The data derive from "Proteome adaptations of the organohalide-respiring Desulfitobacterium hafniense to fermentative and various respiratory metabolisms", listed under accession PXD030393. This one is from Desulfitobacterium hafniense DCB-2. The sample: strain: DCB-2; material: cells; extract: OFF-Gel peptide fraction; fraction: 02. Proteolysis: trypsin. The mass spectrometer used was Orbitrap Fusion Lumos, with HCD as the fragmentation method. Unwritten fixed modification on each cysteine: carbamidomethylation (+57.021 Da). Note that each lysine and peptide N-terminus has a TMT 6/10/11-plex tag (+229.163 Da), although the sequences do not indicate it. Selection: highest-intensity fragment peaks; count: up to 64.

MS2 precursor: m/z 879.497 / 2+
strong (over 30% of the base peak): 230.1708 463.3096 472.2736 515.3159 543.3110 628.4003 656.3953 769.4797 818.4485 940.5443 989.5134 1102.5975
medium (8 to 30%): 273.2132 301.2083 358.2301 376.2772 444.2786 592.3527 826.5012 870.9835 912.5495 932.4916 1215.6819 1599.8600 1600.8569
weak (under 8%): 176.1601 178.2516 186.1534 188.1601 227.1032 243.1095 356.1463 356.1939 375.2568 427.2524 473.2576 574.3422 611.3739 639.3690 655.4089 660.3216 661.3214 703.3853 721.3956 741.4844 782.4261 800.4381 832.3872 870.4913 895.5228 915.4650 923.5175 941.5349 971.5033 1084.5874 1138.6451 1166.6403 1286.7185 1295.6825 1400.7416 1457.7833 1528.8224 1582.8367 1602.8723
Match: AGNAIIGNPEESK
Confidence: 0.99
Alternative assignments: -
PTMs: only the fixed ones | Chemical formula: C70[13C]8H130N18[15N]2O25 | Calculated monoisotopic mass: 1756.9725 Da | Bonds covered: 12 of 12 | Organism: Desulfitobacterium hafniense | Observed mass: 1756.979 Da | Stretches of unproven order: none
Labelled peaks:
m/z 227.1032: int(PE)
m/z 230.1708: tag ion
m/z 243.1095: int(GNA)
m/z 273.2132: a1
m/z 301.2083: b1
m/z 356.1463: int(PEE)
m/z 356.1939: int(GNAI)
m/z 358.2301: b2
m/z 376.2772: y1
m/z 444.2786: a3
m/z 463.3096: y2
m/z 472.2736: b3
m/z 515.3159: a4
m/z 543.3110: b4
m/z 574.3422: y3-18
m/z 592.3527: y3
m/z 628.4003: a5
m/z 639.3690: b5-17
m/z 656.3953: b5
m/z 703.3853: y4-18
m/z 721.3956: y4
m/z 741.4844: a6
m/z 769.4797: b6
m/z 800.4381: y5-18
m/z 818.4485: y5
m/z 826.5012: b7
m/z 870.4913: precursor-18^2
m/z 870.9835: precursor-17^2
m/z 912.5495: a8
m/z 915.4650: y6-17
m/z 923.5175: b8-17
m/z 932.4916: y6
m/z 940.5443: b8
m/z 971.5033: y7-18
m/z 989.5134: y7
m/z 1084.5874: y8-18
m/z 1102.5975: y8
m/z 1138.6451: a10
m/z 1166.6403: b10
m/z 1215.6819: y9
m/z 1286.7185: y10
m/z 1295.6825: b11
m/z 1457.7833: y12